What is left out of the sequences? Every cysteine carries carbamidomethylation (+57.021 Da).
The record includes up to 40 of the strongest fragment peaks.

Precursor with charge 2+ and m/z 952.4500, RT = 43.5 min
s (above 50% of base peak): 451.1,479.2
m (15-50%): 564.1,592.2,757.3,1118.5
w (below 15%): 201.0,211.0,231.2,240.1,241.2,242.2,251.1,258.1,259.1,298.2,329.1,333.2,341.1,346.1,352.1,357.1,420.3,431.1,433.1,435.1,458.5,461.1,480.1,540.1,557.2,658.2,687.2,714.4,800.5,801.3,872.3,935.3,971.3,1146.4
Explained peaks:
240.1,b3-H2O
258.1,b3
357.1,b4
540.1,y4
687.2,y5
800.5,y6
Interpretation: GTVVTETADDDLFTTYR
Posterior probability: 0.90
Formula: C82H126N20O32 | Share of listed intensity explained: 7% | Bond coverage: 5 of 16 | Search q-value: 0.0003 | Protein match: Stage III sporulation protein AH (spoIIIAH, P49785) | Residues: 94-110 | Protein's organism: Bacillus subtilis | Measured neutral mass: 1902.885 Da | Order not fixed by the main ion series: G1-V3, T5-D11, T14-R17

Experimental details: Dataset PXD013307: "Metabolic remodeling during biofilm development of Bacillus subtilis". The sample was prepared from Bacillus subtilis subsp. subtilis NCIB 3610 = ATCC 6051 = DSM 10. The sample: strain: NCIB 3610; material: pellicle biofilm cells; time: 28 h. enzyme=trypsin. Fragmentation type: HCD. Fragments were measured at unit resolution, so match them within 0.5 m/z.